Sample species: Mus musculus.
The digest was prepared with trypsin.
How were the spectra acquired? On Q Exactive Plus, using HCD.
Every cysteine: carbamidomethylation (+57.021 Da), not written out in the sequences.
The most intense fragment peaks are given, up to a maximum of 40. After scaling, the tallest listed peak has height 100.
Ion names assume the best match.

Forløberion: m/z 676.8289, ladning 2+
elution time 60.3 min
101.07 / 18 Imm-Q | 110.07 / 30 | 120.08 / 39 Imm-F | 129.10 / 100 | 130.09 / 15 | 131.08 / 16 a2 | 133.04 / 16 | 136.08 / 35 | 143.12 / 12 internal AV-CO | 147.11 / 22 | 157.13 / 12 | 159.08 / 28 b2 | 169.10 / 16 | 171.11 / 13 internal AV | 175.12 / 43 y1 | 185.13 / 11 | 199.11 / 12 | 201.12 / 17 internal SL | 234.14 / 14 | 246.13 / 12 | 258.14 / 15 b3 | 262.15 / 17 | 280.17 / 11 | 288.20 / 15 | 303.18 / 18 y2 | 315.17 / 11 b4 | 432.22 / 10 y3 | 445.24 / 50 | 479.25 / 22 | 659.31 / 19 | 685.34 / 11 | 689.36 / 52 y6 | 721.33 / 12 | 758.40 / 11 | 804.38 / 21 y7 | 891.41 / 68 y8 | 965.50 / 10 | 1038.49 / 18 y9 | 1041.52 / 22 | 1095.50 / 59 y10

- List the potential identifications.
  SAVGFSN(deam)GSLEQR, probability 0.99

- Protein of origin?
  G-protein coupled receptor family C group 5 member B (Gprc5b, Q923Z0), residues 347 to 359.

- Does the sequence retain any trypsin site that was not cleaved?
  The peptide contains none.